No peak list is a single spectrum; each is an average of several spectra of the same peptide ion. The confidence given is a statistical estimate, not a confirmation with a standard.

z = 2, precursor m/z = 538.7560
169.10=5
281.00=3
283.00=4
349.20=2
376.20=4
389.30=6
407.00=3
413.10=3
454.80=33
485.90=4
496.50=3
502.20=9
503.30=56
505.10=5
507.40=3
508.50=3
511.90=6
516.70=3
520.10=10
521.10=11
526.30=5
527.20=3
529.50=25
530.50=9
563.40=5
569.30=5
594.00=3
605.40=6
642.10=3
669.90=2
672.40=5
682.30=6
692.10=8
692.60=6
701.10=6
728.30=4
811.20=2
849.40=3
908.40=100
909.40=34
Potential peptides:
1) APPEFWSDK, confident, 99%
Theoretical neutral mass: 1075.4975 Da; Matched intensity: 64%; Bonds covered: 5 of 8; Source protein: Uncharacterized protein C663.15c (SPCC663.15c, O74521); Position in protein: 67-75; Organism: Schizosaccharomyces pombe
Fragment annotation:
- 169.10: b2
- 349.20: y3
- 454.80: y7++
- 503.30: y8++
- 529.50: p-H2O++
- 682.30: y5
- 728.30: b6
- 811.20: y6
- 908.40: y7
- 909.40: y7 13C

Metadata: The sample was taken from Schizosaccharomyces pombe. Fragmentation was carried out by CID. Fragments were measured at unit resolution, so match them within 0.5 m/z.